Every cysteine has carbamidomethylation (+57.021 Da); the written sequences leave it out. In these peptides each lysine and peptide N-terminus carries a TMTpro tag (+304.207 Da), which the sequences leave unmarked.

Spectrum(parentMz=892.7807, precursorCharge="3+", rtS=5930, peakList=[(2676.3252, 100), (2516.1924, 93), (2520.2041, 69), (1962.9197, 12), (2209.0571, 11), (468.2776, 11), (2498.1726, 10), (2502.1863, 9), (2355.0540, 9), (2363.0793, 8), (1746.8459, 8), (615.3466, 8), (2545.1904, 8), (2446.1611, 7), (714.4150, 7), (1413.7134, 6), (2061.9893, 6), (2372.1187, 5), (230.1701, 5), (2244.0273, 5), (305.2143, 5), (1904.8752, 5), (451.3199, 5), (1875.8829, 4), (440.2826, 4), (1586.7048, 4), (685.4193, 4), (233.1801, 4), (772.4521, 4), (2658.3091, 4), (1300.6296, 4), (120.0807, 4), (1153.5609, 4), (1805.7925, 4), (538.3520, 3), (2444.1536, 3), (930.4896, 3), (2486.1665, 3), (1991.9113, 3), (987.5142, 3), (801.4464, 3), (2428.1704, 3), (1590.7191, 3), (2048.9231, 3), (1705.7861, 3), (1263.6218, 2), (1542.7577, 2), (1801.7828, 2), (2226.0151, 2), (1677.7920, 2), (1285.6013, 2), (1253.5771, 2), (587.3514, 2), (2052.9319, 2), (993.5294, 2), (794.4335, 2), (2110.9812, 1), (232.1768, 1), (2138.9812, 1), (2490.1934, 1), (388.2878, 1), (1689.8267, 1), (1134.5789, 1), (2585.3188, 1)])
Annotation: -
Top hit: no reliable match
Measured neutral mass: 2675.320 Da

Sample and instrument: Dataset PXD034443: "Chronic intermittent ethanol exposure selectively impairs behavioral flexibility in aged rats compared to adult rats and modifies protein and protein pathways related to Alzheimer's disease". organism=Rattus norvegicus. Conditions of this sample: material: hippocampus; time: aged (70 weeks old at start); tmt mix: ethanol gavage and water gavage rats; fraction: 13. The digestion used trypsin. The instrument was Q Exactive HF.